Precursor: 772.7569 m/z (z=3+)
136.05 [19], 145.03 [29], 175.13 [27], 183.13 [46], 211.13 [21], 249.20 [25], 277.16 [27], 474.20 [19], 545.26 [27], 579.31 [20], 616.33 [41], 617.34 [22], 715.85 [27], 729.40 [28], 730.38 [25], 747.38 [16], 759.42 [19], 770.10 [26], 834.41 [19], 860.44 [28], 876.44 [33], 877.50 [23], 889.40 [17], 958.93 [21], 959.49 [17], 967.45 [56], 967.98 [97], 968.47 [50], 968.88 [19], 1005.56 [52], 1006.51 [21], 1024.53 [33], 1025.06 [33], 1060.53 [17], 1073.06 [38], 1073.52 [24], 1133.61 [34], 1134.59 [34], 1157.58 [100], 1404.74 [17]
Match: TAPIGTEELASLKEFIAAGNKR [0.99]
Theoretical neutral mass: 2315.2485 Da
Precursor error: +0.2 ppm
Backbone bonds with an ion: 13 of 21
Protein match: Phycobilisome protein (Tery_0998, Q117E8)
Position in protein: 16-37
Species: Trichodesmium erythraeum
Order not shown by the fragments: T1-A2, G5-E8, A10-L12, G19-K21
What each peak is: a2 (145.03); y1 (175.13); y4 (474.20); y5 (545.26); y6 (616.33); y6 isotope (617.34); y7 (729.40); y14^2 (759.42); y8 (876.44); y8 isotope (877.50); y18-17^2 or y18-18^2 (958.93); y18^2 (967.98); y9 (1005.56); y9 isotope (1006.51); y19^2 (1024.53); y20^2 (1073.06); y10 (1133.61); y13 (1404.74)

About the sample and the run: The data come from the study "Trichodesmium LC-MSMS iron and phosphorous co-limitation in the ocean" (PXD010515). Sampled organism(s): Trichodesmium erythraeum IMS101. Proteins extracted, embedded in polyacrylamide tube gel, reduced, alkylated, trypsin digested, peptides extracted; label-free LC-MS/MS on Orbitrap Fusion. Conditions of this sample: strain: IMS101. Cleavage enzyme: trypsin. Instrument = Orbitrap Fusion. Fragments were measured at unit resolution, so match them within 0.5 m/z.